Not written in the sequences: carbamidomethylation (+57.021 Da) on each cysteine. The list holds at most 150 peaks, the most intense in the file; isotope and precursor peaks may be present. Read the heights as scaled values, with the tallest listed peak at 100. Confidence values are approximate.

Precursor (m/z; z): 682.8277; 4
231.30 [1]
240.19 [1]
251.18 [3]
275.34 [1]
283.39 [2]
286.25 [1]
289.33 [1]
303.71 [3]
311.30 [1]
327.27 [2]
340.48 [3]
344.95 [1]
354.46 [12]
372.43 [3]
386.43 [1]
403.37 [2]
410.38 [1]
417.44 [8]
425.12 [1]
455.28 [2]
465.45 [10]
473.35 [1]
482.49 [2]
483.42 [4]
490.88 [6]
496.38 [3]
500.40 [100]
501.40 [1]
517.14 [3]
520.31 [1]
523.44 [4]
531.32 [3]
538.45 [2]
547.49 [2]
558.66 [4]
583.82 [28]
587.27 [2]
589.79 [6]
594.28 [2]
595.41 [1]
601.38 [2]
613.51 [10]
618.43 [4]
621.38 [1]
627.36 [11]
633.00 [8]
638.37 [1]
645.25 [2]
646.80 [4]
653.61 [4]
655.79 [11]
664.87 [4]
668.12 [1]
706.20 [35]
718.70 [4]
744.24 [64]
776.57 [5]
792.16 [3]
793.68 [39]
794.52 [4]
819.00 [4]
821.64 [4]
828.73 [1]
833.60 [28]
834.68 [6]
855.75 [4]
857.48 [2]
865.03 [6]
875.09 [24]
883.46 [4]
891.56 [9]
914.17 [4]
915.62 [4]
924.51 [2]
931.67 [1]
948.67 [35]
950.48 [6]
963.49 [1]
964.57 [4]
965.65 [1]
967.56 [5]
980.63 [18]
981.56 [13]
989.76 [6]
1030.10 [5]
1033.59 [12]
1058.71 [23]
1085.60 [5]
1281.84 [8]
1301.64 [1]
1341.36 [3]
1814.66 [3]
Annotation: b2 (251.18); y3 (275.34); y4 (403.37); y8 2+ (417.44); y5-NH3 (483.42); y5 (500.40); y5 iso1 (501.40); b15 3+ (583.82); y6 (613.51); y18-H2O 3+ (655.79); b18 3+ (706.20); b13 2+ (744.24); b14 2+ (793.68); y8 (833.60); y8 iso1 (834.68); y16 2+ or b15 2+ (875.09); b7 (883.46); b16 2+ (948.67); y9 (980.63); y9 iso1 (981.56); b17 2+ (1030.10); b9-H2O (1033.59); b18 2+ (1058.71)
Potential peptides:
1) YSRDSHHPASSFNVYFYGIPQGAK (99%)
Mods: none
Chemical formula: C125H174N34O36
Calculated mass: 2727.2830 Da
Backbone bonds with an ion: 11 of 23
Neutral mass: 2727.282 Da
Order taken from the database: Y1-S2, R3-H7, P8-N13, G22-K24

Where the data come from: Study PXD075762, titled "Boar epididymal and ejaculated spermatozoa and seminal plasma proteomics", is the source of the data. organism=Sus scrofa domesticus. Conditions of this sample: strain: Pietrain; material: ejaculated spermatozoa; health: mature fertile; fraction: gel band 16; extract: SDS extraction, SDS-PAGE in-gel tryptic digest. The digest was prepared with trypsin. The peptide ions were fragmented by CID; the mass spectrometer was LTQ Orbitrap Velos. Fragment tolerance: 0.5 m/z.